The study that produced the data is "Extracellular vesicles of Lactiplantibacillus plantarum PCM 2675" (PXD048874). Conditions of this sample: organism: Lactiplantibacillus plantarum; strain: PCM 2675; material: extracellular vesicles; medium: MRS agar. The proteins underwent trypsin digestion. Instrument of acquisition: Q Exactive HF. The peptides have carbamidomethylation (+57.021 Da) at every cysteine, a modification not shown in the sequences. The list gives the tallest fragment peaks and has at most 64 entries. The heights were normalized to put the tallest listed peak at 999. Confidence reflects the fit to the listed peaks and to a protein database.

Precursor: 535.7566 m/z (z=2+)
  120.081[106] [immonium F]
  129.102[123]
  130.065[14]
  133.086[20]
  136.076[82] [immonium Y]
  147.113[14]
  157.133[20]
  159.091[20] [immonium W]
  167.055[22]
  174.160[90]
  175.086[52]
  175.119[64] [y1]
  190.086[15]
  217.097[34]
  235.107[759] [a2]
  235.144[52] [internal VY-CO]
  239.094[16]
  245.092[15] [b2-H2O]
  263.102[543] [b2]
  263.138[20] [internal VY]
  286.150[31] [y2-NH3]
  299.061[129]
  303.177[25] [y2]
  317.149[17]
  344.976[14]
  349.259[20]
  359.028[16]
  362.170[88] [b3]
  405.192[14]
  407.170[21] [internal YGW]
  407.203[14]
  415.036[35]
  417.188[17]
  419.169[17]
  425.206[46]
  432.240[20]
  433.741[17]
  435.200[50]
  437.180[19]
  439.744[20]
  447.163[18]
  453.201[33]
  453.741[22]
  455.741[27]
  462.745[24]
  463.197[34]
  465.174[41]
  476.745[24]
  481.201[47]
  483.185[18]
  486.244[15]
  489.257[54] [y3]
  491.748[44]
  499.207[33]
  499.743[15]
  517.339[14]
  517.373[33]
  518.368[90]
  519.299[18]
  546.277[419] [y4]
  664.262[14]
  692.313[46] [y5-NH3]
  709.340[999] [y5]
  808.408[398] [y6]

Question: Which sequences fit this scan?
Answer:
- DFVYGWQR | 99%

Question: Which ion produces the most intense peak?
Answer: The peak at m/z 709.340 comes from y5, that is, the last 5 residues (YGWQR), charge 1+.

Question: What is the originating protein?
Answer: Peptide ABC transporter substrate-binding protein (RI555_15705, A0AAW8WI21, Lactiplantibacillus pentosus), residues 125 to 132; the same sequence is also encoded elsewhere (other genes: 7).

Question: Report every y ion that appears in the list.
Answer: y1, y2, y3, y4, y5 and y6.